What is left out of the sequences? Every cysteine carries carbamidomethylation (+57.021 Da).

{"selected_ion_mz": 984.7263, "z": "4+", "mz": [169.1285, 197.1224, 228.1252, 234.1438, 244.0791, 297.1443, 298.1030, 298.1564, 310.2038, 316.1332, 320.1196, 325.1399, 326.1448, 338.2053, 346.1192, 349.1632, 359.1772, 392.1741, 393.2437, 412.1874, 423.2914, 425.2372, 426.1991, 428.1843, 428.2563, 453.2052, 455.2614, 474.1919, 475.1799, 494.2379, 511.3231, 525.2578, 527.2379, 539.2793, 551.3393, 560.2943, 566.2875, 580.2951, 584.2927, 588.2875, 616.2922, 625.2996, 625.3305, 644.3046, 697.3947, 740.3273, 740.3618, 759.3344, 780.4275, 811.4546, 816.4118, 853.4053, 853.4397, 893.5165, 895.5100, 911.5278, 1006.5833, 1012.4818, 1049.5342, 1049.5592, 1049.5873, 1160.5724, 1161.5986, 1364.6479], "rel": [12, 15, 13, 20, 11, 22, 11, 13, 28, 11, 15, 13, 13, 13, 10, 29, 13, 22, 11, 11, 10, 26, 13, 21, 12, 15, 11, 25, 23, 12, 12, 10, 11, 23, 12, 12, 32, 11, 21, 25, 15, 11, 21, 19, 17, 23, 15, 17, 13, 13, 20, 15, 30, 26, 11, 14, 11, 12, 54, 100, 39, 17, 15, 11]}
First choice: EGGVQLLLTIVDTPGFGDAVDNSNCWQPVIDYIDSK (weak, 60%)
Neutral mass: 3934.876 Da
Identified fragments:
| m/z | ion |
|---|---|
| 1049.5592 | y9 |
| 853.4397 | y7 |
| 893.5165 | b9-H2O |
| 475.1799 | internal-CWQ |
| 625.3305 | y5 |
| 234.1438 | y2 |
| 697.3947 | b7 |
| 740.3618 | y6 |
| 911.5278 | b9 |
| 359.1772 | internal-PGFG |

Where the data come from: Sample species: Homo sapiens. Conditions of this sample: strain: induced pluripotent stem cell line 606A1, passage 46; material: cell lysate. Enzyme: trypsin. Spectra from TripleTOF 5600.